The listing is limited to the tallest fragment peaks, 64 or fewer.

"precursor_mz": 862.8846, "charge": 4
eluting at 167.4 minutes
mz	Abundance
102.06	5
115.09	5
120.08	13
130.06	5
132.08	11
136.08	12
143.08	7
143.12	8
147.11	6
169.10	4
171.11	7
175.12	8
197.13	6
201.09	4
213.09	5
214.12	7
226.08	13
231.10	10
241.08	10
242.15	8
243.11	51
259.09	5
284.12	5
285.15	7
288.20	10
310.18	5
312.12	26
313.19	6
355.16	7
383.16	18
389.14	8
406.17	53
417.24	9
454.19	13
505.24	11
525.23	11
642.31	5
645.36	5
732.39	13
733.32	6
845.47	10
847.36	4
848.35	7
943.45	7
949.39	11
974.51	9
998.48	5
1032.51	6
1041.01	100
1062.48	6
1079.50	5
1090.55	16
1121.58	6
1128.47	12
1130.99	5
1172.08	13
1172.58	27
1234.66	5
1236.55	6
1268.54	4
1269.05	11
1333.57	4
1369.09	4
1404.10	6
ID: EEAAAAVAAESSTGTWTTVWTDLLTDM[+15.9949]EFYK and a potassium ion in place of a proton (+37.956 Da), position not fixed by the fragments
Chance of being right: 40%
Observed mass: 3447.509 Da
Peak annotations:
b3-H2O+ 312.12
b4-H2O+ 383.16
b5-H2O+ 454.19
Imm-F 120.08
Imm-Y 136.08
y7+ 949.39
b6-H2O+ 525.23
y21++ isotope 1269.05
b2-H2O+ 241.08
a2+ 231.10
internal AAV 242.15
y6+ 848.35
internal AAAA 285.15
internal AAA 214.12
y24++ 1404.10
y5+ 733.32
y21-CH4SO++ 1236.55
y1+ 147.11
internal AAAV 313.19
y8+ 1062.48
b2+ 259.09
y2+ 310.18
b7+ 642.31
y8-CH4SO+ 998.48
a1+ 102.06
y18++ 1130.99
y21++ 1268.54

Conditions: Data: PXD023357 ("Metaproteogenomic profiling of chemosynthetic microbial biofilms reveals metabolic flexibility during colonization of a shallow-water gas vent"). Sample details: organism: microbial mat metagenome (Epsilon- and Gammaproteobacteria); material: filamentous microbial biofilm; setting: shallow-water marine gas vent, about 3 m depth; extract: total protein, Laemmli buffer and urea, in-gel trypsin digest; method: label-free nanoLC-MS/MS, C18, Q Exactive HF, data-dependent acquisition. Proteolysis was carried out with trypsin.